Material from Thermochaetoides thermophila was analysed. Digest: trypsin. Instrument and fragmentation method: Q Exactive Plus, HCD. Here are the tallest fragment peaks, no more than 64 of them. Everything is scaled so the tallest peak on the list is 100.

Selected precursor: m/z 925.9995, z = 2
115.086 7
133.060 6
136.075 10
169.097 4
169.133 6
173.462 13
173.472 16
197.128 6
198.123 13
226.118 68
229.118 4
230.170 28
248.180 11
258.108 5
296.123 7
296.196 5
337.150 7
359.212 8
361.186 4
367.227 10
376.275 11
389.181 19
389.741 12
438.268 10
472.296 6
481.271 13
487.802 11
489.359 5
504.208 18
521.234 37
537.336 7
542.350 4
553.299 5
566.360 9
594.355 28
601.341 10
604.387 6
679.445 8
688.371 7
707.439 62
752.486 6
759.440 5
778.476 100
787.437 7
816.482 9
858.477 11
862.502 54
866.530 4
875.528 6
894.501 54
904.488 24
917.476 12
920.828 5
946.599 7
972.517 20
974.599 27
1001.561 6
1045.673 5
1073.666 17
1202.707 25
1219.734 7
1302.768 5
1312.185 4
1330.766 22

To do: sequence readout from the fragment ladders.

Precursor record: m/z 925.9995 | charge 2+ | neutral mass 1849.984 Da.

In the y series, reading runs from the C-terminus and begins at water plus a proton (19.018):
y1 133.060: +114.042 = N
y2 296.123: +163.063 = Y
y4 521.234: +225.111 = tentatively P + Q, order unknown
Subtracting the last y ion from MH+: 1329.76 = an unassigned stretch

Start at 1.007 (a proton) and follow the b series from the N-terminus:
b1 367.227: +366.220 = H with the terminal +229.16
b2 481.271: +114.044 = N
b3 594.355: +113.084 = L/I
b4 707.439: +113.084 = L/I
b5 778.476: +71.037 = A
b6 875.528: +97.052 = P
b7 974.599: +99.071 = V
b8 1073.666: +99.067 = V
b9 1202.707: +129.041 = E
b10 1330.766: +128.059 = Q

What the steps support is (tmt)-HNLLAPVVEQ<gap 225.111>YN; they leave the rest open. Leu and Ile weigh the same, so both are written L.

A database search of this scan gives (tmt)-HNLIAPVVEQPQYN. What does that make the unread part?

PQ weighs 225.111, for the gap of 225.111.
Total: 1849.989 Da calculated, 1849.984 Da from the precursor.

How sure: 0.99
Fragment ions:
y1 +N	133.060
y2 +Y	296.123
y4 +PQ	521.234
b1 +(tmt)-H	367.227
b2 +N	481.271
b3 +L	594.355
b4 +I	707.439
b5 +A	778.476
b6 +P	875.528
b7 +V	974.599
b7²⁺	487.802
b8 +V	1073.666
b8²⁺	537.336
b9 +E	1202.707
b10 +Q	1330.766
y4-NH3	504.208
a3	566.360
a4	679.445
a7	946.599
a8	1045.673
a10	1302.768
int. AP	169.097
int. PV-CO	169.133
int. PV	197.128
int. QP-CO	198.123
int. QP	226.118
int. VE	229.118
int. EQ	258.108
int. PVV	296.196
int. PQY	389.181
int. PVVEQ	553.299
immonium Y	136.075
intact tag	230.170